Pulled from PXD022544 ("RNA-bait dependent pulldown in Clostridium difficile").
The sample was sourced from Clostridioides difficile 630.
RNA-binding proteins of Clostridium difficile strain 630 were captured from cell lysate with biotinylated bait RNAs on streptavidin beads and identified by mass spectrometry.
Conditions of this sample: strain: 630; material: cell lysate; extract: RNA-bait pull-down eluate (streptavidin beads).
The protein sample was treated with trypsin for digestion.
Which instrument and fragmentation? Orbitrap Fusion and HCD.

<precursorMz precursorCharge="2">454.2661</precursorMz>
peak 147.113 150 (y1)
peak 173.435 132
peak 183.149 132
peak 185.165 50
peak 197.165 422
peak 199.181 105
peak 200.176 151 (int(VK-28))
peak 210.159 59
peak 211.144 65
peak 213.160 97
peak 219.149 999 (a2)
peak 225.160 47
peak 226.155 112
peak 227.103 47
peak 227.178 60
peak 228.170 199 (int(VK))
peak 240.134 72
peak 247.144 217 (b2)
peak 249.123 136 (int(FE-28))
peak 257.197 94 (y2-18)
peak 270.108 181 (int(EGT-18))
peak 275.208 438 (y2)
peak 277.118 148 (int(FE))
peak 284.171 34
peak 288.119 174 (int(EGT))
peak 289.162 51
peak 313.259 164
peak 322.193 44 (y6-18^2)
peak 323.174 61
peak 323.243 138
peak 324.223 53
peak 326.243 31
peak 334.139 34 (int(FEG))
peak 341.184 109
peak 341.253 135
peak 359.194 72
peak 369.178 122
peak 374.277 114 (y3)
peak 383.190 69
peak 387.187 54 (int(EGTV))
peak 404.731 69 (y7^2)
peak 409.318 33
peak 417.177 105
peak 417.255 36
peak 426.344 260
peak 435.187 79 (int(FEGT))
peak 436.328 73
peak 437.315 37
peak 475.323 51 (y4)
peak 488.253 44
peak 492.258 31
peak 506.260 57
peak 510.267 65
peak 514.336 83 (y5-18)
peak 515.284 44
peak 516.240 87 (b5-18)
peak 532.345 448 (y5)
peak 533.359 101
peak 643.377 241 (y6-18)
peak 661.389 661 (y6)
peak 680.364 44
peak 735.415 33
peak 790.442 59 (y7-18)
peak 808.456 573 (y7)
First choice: VFEGTVKK
Estimated confidence: near certain, 99%
Modifications: none
Theoretical neutral mass: 906.5175 Da
Precursor mass error: +0.2 ppm
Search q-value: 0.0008
Species: Clostridioides difficile
Order taken from the database: none